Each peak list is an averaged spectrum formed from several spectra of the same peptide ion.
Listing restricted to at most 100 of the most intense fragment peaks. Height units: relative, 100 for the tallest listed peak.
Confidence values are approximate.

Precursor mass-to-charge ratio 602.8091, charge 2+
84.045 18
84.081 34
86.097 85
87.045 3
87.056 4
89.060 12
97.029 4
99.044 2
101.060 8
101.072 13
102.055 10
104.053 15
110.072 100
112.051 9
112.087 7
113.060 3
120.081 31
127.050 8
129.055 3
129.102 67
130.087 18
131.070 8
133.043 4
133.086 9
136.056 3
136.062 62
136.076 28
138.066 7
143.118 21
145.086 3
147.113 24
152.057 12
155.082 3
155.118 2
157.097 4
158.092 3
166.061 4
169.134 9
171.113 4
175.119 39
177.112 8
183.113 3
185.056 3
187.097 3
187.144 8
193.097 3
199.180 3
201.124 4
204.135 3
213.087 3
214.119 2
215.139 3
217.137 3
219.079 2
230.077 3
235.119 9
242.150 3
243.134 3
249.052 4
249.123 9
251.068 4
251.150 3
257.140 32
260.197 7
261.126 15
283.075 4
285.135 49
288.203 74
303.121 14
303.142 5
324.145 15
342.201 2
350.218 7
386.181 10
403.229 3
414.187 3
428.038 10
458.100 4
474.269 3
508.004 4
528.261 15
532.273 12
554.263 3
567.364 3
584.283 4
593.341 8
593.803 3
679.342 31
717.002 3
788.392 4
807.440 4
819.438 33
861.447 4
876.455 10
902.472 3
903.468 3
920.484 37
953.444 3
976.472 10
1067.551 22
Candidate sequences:
* HFTPESALFR - 0.99
Formula: C56H81N15O15
Monoisotopic mass: 1203.6037 Da
Protein: Inner membrane protein YccS (yccS, P75870)
Identified fragments:
110.072 → imm. H
86.097 → imm. L/I
285.135 → b2
175.119 → y1
920.484 → y8
819.438 → y7
257.140 → a2
120.081 → imm. F
1067.551 → y9
84.045 → imm. E-H2O
102.055 → imm. E
386.181 → b3
593.341 → y5
112.087 → imm. R-NH3
158.092 → y1-NH3
593.803 → parent-H2O++
903.468 → y8-H2O 13C
902.472 → y8-H2O

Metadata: Species sampled: Escherichia coli. The technique used to fragment the peptides was HCD.